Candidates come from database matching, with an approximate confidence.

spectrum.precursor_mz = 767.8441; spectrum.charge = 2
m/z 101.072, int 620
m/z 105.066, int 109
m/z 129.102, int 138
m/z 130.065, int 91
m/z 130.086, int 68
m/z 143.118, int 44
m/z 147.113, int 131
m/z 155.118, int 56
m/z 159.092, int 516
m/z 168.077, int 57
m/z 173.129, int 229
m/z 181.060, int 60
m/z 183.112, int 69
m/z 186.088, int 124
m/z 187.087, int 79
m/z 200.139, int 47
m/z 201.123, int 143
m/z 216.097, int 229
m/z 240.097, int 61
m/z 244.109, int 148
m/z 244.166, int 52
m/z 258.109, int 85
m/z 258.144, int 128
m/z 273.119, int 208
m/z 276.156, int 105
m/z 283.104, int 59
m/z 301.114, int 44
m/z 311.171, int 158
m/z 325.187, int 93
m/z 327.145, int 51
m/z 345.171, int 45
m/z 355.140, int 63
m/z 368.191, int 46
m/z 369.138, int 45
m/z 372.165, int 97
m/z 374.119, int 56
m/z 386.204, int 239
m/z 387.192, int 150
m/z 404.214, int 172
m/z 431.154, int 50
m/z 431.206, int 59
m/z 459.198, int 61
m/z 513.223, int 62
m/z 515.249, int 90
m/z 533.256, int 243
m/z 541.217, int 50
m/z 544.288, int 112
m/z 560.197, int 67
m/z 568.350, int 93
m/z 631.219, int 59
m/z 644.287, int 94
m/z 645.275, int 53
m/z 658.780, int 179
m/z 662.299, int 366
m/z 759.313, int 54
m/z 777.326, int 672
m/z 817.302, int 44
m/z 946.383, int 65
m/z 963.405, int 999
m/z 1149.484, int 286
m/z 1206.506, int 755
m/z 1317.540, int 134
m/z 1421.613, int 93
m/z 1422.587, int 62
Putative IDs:
  LSQGWWDEEQEK, 0.99
PTMs: none | Formula: C68H95N17O24 | Calculated monoisotopic mass: 1533.6736 Da | Source protein: 2-oxoisovalerate dehydrogenase subunit alpha, mitochondrial (BCKDHA, P12694) | Location: 369-380 | Taxon: Homo sapiens
Fragment matches:
101.072  Q immonium
129.102  y(1)-H2O
130.086  y(1)-NH3
147.113  y(1)
159.092  W immonium
173.129  a(2)
183.112  b(2)-H2O
186.088  internal QG
201.123  b(2)
216.097  internal SQ
240.097  internal EQ-H2O
244.109  internal GW
258.109  internal EQ
258.144  y(2)-H2O
273.119  internal SQG
276.156  y(2)
311.171  b(3)-H2O
368.191  b(4)-H2O
372.165  internal QGW
374.119  internal DEE
386.204  b(4)
387.192  y(3)-NH3
404.214  y(3)
431.154  internal WDE
459.198  internal SQGW
515.249  y(4)-H2O
533.256  y(4)
560.197  internal WDEE
644.287  y(5)-H2O
645.275  y(5)-NH3
658.780  y(10)-H2O^2+
662.299  y(5)
759.313  y(6)-H2O
777.326  y(6)
946.383  y(7)-NH3
963.405  y(7)
1149.484  y(8)
1206.506  y(9)
1317.540  y(10)-NH3

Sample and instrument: The sample comes from Homo sapiens. Sample details: material: liver tissue; method: LC-MS/MS, Q Exactive HF. The fragments were produced by HCD.